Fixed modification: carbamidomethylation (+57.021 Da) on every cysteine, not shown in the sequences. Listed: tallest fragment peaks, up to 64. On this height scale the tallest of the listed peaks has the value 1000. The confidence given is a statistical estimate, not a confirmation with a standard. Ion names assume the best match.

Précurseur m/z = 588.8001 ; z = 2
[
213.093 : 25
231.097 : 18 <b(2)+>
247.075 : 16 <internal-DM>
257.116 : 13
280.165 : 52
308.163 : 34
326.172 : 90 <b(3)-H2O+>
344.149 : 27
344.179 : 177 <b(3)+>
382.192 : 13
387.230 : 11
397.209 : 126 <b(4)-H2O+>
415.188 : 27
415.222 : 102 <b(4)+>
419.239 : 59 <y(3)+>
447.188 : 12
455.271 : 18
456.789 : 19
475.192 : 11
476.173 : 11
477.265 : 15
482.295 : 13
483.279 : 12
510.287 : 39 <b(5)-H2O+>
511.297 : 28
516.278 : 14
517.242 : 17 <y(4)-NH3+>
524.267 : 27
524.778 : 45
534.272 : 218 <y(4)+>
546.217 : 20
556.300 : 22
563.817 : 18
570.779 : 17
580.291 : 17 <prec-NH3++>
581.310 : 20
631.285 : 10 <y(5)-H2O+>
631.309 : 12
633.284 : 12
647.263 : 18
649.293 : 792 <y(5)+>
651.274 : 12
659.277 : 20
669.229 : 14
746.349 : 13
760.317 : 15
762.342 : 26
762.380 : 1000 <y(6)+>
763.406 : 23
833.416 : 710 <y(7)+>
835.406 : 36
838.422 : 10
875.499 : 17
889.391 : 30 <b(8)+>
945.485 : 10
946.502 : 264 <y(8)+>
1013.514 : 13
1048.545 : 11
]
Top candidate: Q[Deamidated]TLALDDMLR, probability 98%
Chemical formula: C49H85N13O18S
Theoretical neutral mass: 1175.5856 Da
Taxon: Caulobacter vibrioides
Neutral mass: 1175.586 Da
Residues the ladder does not order: Q1-T2, L9-R10

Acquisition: Taxon: Caulobacter vibrioides NA1000. Digest: trypsin. Acquisition was done on timsTOF Pro.